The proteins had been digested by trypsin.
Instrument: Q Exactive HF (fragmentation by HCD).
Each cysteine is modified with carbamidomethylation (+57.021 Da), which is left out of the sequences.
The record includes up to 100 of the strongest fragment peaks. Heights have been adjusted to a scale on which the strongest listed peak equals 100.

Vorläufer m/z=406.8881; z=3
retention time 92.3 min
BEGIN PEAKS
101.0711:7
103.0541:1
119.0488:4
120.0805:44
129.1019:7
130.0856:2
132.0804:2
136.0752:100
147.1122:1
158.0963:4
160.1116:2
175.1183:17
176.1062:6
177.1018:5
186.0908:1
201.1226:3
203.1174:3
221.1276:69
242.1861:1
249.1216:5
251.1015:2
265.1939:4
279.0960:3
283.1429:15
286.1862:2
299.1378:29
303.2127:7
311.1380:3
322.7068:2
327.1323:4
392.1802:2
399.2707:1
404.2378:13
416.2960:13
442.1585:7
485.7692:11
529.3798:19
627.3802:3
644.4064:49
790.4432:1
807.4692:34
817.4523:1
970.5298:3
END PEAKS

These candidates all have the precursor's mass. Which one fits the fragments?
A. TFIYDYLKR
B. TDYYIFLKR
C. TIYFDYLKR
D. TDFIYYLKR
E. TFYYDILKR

Answer: E, TFYYDILKR.

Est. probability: 0.99
Peak identities:
175.12 → y1
303.21 → y2
416.30 → y3
529.38 → y4
265.19 → y4²⁺
644.41 → y5
322.71 → y5²⁺
807.47 → y6
404.24 → y6²⁺
970.53 → y7
485.77 → y7²⁺
249.12 → b2
286.19 → y2-NH3
399.27 → y3-NH3
627.38 → y5-NH3
790.44 → y6-NH3
221.13 → a2
242.19 → internal-LK
251.10 → internal-YD-CO
279.10 → internal-YD
283.14 → internal-FY-CO
299.14 → internal-YY-CO
311.14 → internal-FY
327.13 → internal-YY
392.18 → internal-YDI
442.16 → internal-YYD
120.08 → immonium F
136.08 → immonium Y